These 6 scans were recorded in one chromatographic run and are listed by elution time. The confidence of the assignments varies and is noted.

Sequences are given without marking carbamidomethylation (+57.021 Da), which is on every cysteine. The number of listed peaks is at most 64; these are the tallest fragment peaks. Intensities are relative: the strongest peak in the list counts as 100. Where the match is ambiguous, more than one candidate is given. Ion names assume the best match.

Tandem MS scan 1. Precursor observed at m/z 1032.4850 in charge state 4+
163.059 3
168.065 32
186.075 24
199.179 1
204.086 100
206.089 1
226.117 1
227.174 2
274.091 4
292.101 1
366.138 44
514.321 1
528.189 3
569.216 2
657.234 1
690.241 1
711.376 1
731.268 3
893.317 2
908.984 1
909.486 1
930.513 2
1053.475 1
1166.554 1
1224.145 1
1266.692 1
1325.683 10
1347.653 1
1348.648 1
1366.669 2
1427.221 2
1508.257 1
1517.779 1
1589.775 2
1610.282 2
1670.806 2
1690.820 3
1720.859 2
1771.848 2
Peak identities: -
Ranked matches: no confident match

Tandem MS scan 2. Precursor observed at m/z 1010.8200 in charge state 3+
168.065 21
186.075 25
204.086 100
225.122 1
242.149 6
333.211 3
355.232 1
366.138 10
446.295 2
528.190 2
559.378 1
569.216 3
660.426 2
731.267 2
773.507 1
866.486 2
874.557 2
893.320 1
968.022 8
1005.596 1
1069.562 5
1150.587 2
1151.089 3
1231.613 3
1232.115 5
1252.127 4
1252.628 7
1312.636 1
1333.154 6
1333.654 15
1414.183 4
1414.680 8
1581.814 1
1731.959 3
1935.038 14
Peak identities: 168.065 (oxonium HexNAc-2H2O); 186.075 (oxonium HexNAc-H2O); 204.086 (oxonium HexNAc); 225.122 (b2-NH3); 242.149 (b2); 333.211 (y3); 355.232 (b3); 366.138 (oxonium HexHexNAc); 446.295 (y4); 528.190 (oxonium Hex2HexNAc); 559.378 (y5); 660.426 (y6); 773.507 (y7); 866.486 (Y0^2+); 874.557 (y8); 968.022 (Y1^2+); 1005.596 (y9); 1069.562 (Y2^2+); 1150.587 (Y3^2+); 1151.089 (Y3^2+ M+1); 1231.613 (Y4^2+); 1232.115 (Y4^2+ M+1); 1312.636 (Y5^2+); 1731.959 (Y0); 1935.038 (Y1)
Ranked matches:
1. LQLSNGN(HexNAc4Hex3)MTLTLLSVK (90%)

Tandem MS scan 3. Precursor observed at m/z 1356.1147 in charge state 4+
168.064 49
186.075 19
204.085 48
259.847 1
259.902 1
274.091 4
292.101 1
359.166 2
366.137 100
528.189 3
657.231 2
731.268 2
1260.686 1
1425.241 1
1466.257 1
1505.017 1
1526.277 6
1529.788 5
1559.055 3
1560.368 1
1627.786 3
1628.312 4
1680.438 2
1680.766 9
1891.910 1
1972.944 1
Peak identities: -
Ranked matches: unidentified

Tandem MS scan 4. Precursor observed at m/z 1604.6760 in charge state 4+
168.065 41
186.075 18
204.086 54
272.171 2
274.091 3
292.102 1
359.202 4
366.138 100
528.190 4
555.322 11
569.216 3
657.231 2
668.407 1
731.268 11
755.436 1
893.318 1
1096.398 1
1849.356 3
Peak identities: -
Ranked matches: unidentified

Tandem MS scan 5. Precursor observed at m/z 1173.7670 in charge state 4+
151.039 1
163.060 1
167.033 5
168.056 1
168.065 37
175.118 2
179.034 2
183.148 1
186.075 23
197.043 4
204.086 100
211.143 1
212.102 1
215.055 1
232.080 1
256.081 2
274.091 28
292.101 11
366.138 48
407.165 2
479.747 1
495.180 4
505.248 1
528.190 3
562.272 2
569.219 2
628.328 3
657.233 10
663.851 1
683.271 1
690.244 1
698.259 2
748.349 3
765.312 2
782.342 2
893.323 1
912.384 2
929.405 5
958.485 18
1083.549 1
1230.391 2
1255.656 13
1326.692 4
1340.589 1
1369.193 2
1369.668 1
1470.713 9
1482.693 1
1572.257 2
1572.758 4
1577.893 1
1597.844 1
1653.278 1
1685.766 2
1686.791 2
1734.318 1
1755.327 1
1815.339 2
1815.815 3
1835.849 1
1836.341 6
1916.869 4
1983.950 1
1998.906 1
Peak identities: 168.065 (oxonium HexNAc-2H2O); 175.118 (y1); 183.148 (internal IP-CO); 186.075 (oxonium HexNAc-H2O); 204.086 (oxonium HexNAc); 211.143 (internal IP); 212.102 (b2); 274.091 (oxonium NeuAc-H2O); 292.101 (oxonium NeuAc); 366.138 (oxonium HexHexNAc); 479.747 (y8^2+); 505.248 (y4); 528.190 (oxonium Hex2HexNAc); 562.272 (y5); 628.328 (y11^2+); 657.233 (oxonium HexHexNAcNeuAc); 663.851 (y12^2+); 683.271 (b6); 748.349 (y6); 765.312 (b7-NH3); 782.342 (b7); 912.384 (b8-NH3); 929.405 (b8); 958.485 (y8); 1083.549 (y20-NH3^2+); 1255.656 (y11); 1326.692 (y12); 1470.713 (Y1^2+); 1482.693 (b14); 1572.257 (Y2^2+); 1572.758 (Y2^2+ M+1); 1597.844 (y15); 1653.278 (Y3^2+); 1734.318 (Y4^2+); 1815.339 (Y5^2+)
Ranked matches:
1. NPNNDQVFPN(HexNAc5Hex4NeuAc1)GTLAPSIPIWGGSWR (90%)

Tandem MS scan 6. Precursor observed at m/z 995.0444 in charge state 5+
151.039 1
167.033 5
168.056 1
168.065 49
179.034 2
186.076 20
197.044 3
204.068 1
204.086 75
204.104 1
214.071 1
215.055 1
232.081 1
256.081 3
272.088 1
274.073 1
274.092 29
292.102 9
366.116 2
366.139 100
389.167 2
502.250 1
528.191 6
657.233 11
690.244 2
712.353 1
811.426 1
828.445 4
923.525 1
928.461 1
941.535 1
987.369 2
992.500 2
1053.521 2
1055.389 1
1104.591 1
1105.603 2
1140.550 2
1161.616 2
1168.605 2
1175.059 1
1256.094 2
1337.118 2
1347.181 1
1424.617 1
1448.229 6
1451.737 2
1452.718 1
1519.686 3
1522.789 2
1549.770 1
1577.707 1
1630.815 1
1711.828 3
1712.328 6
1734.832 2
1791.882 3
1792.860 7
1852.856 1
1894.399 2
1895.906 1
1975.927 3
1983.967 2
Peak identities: 168.065 (oxonium HexNAc-2H2O); 186.076 (oxonium HexNAc-H2O); 204.086 (oxonium HexNAc); 204.104 (y3-H2O^2+); 272.088 (b3-H2O); 274.092 (oxonium NeuAc-H2O); 292.102 (oxonium NeuAc); 366.139 (oxonium HexHexNAc); 389.167 (b4); 502.250 (b5); 528.191 (oxonium Hex2HexNAc); 657.233 (oxonium HexHexNAcNeuAc); 712.353 (b7-NH3); 811.426 (b8-NH3); 828.445 (b8); 923.525 (b9-H2O); 941.535 (b9); 1104.591 (b10); 1105.603 (b10 M+1); 1161.616 (b11); 1448.229 (Y1^2+); 1549.770 (Y2^2+); 1711.828 (Y4^2+); 1712.328 (Y4^2+ M+1); 1734.832 (y16-NH3); 1792.860 (Y5^2+)
Ranked matches:
1. SDSVILNVLYGPDAPTISPLN(HexNAc5Hex6NeuAc1)TSYR (90%)

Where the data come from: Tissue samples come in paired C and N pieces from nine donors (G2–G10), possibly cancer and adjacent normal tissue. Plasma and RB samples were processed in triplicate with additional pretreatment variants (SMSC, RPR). The digesting enzyme was trypsin. Ions fragmented via HCD.